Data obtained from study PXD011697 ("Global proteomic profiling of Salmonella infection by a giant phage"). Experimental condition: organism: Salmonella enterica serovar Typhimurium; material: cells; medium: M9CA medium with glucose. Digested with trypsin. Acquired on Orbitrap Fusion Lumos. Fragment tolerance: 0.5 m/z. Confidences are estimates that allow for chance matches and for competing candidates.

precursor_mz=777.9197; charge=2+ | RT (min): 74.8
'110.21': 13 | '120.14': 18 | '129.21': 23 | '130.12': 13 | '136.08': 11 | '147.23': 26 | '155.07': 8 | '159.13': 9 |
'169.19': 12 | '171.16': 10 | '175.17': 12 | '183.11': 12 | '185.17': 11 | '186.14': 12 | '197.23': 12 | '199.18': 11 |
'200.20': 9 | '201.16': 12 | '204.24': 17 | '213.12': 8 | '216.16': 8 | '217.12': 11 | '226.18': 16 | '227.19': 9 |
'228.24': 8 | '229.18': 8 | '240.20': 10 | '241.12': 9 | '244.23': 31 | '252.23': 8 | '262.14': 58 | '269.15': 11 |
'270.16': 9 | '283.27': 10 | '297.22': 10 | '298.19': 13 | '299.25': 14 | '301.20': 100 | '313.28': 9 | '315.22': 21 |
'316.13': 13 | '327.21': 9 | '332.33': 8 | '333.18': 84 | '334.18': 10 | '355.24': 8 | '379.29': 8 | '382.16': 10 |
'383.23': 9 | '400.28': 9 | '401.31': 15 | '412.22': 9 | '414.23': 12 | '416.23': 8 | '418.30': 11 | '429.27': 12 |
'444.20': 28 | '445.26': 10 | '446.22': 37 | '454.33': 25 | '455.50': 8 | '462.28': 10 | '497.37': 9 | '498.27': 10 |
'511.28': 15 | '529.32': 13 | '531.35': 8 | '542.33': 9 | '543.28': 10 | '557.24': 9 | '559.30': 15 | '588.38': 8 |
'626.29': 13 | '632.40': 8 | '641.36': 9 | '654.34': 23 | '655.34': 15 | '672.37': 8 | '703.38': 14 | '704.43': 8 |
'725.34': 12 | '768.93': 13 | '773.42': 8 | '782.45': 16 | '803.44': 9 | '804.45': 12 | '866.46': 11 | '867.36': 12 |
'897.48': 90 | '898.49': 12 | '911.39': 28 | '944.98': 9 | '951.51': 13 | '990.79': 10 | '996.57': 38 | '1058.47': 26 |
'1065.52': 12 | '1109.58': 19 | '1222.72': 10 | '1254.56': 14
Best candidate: M[+15.9949]NALIVPQW[+31.9898]PLPK - 0.90
Monoisotopic mass: 1553.8276 Da
Error: -1.8 ppm
Matched intensity: 39%
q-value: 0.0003
Annotation: {"120.14": "a1", "147.23": "y1", "226.18": "y2-H2O", "244.23": "y2", "262.14": "b2", "315.22": "b3-H2O", "333.18": "b3", "418.30": "a4", "429.27": "b4-NH3", "446.22": "b4", "454.33": "y4", "455.50": "y4 M+1", "531.35": "a5", "542.33": "b5-NH3", "559.30": "b5", "641.36": "b6-NH3", "654.34": "y5-H2O", "672.37": "y5", "768.93": "prec-H2O^2", "866.46": "b8-NH3", "897.48": "y7", "898.49": "y7 M+1", "996.57": "y8", "1109.58": "y9", "1222.72": "y10"}